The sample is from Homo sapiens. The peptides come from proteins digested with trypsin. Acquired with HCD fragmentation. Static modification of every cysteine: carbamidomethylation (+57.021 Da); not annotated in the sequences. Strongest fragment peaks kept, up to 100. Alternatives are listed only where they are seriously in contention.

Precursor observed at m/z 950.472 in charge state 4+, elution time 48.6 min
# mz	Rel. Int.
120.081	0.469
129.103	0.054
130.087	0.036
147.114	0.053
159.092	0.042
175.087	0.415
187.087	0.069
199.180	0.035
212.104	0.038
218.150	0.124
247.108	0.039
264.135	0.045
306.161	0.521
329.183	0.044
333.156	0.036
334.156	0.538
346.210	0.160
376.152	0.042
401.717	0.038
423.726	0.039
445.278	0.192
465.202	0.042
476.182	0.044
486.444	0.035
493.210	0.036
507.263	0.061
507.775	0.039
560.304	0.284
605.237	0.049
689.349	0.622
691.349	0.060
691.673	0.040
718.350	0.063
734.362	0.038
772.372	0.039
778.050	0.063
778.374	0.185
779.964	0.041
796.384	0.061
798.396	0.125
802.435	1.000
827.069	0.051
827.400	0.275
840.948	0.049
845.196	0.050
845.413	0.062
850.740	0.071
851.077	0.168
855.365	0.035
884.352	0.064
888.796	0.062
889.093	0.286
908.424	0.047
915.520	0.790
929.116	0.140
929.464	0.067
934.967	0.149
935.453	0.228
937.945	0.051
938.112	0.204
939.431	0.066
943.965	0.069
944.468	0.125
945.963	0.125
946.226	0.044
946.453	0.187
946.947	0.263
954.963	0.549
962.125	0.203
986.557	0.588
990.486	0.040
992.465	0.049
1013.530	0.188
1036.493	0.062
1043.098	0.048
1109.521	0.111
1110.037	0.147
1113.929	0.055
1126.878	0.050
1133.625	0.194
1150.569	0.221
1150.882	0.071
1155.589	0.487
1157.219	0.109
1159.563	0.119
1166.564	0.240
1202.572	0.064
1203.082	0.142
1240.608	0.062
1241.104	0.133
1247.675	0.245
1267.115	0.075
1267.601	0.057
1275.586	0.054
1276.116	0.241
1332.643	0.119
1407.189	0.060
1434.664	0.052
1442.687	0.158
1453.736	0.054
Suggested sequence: FWPNKNTYKSVQMMRQYNSFNFALLEDVQAK via the M+1 peak (moderate, 75%)
Measured neutral mass: 3797.859 Da (M+1 peak)
Assignments:
147.114  y_1 +K
218.150  y_2 +A
346.210  y_3 +Q
445.278  y_4 +V
560.304  y_5 +D
689.349  y_6 +E
802.435  y_7 +L
401.717  y_7++
915.520  y_8 +L
986.557  y_9 +A
1133.625  y_10 +F
1247.675  y_11 +N
943.965  y_16++
1155.589  y_29+++
334.156  b_2 +FW
1202.572  b_19++
1276.116  b_20++ +F
851.077  b_20+++
889.093  b_21+++ +N
938.112  b_22+++ +F
129.103  y_1-H2O
130.087  y_1-NH3
329.183  y_3-NH3
934.967  y_16-H2O++
935.453  y_16-NH3++
1267.115  b_20-H2O++
1267.601  b_20-NH3++
306.161  a_2
945.963  precursor-NH3++++
212.104  int(PN)
333.156  int(NFA)
718.350  int(PNKNTY)
120.081  imm(F)
159.092  imm(W)
944.468  y_16++ isotope
1203.082  b_19++ isotope